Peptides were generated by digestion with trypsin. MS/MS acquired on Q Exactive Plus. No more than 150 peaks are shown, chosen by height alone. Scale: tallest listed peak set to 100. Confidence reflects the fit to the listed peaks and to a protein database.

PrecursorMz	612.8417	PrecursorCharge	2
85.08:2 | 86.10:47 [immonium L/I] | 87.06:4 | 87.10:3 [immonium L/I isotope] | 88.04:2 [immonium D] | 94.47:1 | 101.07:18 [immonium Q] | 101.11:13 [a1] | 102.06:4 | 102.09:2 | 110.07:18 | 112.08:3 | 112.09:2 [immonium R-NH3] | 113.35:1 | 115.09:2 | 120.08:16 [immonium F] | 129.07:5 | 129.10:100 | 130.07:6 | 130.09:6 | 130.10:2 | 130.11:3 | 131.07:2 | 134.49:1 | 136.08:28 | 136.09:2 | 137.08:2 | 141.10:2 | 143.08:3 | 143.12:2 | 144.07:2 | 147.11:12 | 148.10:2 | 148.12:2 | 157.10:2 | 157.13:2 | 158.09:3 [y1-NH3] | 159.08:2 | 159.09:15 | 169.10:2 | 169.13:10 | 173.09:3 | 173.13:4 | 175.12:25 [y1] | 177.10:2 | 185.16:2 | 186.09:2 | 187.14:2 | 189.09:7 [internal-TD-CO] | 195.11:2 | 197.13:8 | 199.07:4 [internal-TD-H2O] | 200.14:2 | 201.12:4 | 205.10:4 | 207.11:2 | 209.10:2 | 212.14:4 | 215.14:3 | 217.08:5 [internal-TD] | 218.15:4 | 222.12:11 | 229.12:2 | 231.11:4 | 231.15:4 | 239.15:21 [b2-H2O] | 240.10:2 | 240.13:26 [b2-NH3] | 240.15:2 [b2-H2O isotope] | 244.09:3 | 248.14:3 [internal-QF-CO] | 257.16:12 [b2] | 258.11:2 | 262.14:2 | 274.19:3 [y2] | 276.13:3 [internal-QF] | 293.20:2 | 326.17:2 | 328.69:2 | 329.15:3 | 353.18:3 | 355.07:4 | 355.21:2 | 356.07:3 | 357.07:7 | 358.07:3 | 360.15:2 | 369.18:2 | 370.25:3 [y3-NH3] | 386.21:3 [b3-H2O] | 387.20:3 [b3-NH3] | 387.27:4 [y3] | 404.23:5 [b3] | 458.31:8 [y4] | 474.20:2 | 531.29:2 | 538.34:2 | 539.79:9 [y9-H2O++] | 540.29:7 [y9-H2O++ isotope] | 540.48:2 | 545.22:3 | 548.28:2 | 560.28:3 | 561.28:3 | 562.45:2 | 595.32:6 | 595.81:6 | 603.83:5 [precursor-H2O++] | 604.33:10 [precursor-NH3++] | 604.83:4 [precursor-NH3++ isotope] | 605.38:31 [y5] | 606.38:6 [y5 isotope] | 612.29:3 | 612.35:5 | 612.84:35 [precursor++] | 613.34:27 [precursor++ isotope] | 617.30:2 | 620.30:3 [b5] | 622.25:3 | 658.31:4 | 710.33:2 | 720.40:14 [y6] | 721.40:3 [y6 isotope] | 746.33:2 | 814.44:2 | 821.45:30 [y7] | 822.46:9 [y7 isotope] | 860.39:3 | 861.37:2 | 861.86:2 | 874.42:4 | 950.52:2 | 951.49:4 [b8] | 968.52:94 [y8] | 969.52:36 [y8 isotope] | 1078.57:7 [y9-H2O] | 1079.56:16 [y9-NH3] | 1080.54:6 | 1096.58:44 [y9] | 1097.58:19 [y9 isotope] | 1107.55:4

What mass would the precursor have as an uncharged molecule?
Evaluating 2 × (m/z − 1.00728) gives 1223.669 Da.

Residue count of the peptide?
Number of residues: 10.

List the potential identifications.
KQFTDFALVR
Chance of being right: 0.99